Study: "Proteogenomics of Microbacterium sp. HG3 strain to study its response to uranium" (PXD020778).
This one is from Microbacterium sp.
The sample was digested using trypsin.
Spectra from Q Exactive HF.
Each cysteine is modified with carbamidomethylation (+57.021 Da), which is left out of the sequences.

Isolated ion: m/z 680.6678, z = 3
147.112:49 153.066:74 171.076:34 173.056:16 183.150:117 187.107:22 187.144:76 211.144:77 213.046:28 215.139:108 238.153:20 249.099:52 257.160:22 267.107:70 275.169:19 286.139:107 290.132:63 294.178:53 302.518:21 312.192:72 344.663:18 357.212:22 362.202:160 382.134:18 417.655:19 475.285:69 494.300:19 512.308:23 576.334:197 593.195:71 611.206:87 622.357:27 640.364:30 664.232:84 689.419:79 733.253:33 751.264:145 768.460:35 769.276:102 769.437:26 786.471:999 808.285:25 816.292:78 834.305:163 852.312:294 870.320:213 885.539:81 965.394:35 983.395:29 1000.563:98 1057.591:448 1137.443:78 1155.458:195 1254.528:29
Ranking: {"EHDDGGASTIGDVPLTLSQK": "99%"}
Modified residues: none
Formula: C85H138N24O34
Error: +0.4 ppm
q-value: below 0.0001
Observed mass: 2038.982 Da
Stretches of unproven order: E1-H2, D4-G6, A7-S8
Peak identities:
m/z 147.112: y1
m/z 173.056: internal-DG
m/z 183.150: internal-PL-CO
m/z 187.144: internal-TI-CO
m/z 211.144: internal-PL
m/z 215.139: internal-TI
m/z 249.099: b2-H2O
m/z 257.160: y2-H2O
m/z 267.107: b2
m/z 275.169: y2
m/z 286.139: internal-IGD
m/z 294.178: internal-PLT-H2O
m/z 312.192: internal-PLT
m/z 362.202: y3
m/z 382.134: b3
m/z 475.285: y4
m/z 512.308: internal-PLTLS
m/z 576.334: y5
m/z 593.195: b6-H2O
m/z 611.206: b6
m/z 640.364: internal-PLTLSQ
m/z 664.232: b7-H2O
m/z 689.419: y6
m/z 751.264: b8-H2O
m/z 768.460: y7-H2O
m/z 769.276: b8
m/z 769.437: y7-NH3
m/z 786.471: y7
m/z 852.312: b9-H2O
m/z 870.320: b9
m/z 885.539: y8
m/z 965.394: b10-H2O
m/z 983.395: b10
m/z 1000.563: y9
m/z 1057.591: y10
m/z 1137.443: b12-H2O
m/z 1155.458: b12
m/z 1254.528: b13